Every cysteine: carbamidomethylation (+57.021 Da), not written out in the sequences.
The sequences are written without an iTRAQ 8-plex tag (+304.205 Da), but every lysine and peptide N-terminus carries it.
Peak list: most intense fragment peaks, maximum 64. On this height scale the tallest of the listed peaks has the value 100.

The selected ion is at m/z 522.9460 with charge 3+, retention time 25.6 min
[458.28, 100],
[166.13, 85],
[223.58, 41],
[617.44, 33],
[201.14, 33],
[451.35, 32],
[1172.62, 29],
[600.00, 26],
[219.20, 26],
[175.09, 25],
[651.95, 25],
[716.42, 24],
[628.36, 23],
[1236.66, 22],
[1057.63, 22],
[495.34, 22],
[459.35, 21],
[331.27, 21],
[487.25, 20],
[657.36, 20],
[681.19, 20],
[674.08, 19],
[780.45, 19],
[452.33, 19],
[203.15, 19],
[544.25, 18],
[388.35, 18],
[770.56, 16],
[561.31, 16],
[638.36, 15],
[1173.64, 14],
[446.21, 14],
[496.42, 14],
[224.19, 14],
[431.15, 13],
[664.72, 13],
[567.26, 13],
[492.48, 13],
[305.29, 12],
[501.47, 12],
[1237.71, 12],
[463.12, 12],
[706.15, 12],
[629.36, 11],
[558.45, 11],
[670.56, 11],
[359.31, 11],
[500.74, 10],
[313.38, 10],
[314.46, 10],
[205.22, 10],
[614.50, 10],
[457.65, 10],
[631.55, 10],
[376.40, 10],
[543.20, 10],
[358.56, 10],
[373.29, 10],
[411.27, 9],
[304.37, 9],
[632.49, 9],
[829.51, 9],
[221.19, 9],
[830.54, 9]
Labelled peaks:
* 175.09 = y1
* 331.27 = y2
* 166.13 = y2++
* 446.21 = y3
* 223.58 = y3++
* 561.31 = y4
* 500.74 = y8++
* 558.45 = y9++
* 567.26 = b2
* 780.45 = b4
* 1236.66 = b8
* 544.25 = y4-NH3
* 657.36 = y5-NH3
* 1237.71 = b8 13C
Candidate peptides: {"M(ox)DNVLIDDRR": "99%"}
Modifications: oxidation on M1
Elemental formula: C57[13C]7H111N20[15N]O22S
Theoretical neutral mass: 1565.8138 Da
Mass error: +1.5 ppm
Matched intensity: 27%
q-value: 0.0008
From protein: Peptidyl-prolyl cis-trans isomerase (Ppil4, D4AEG3)
Position in protein: 301-310

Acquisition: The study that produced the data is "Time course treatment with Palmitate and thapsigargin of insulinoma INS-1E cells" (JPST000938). The biological material was derived from Rattus rattus. Sample conditions: material: INS-1E insulinoma cells; strain: INS-1E. Proteins were digested with trypsin. How were the spectra acquired? On LTQ Orbitrap Velos, using CID. The fragment scans are low resolution (about ±0.5 m/z).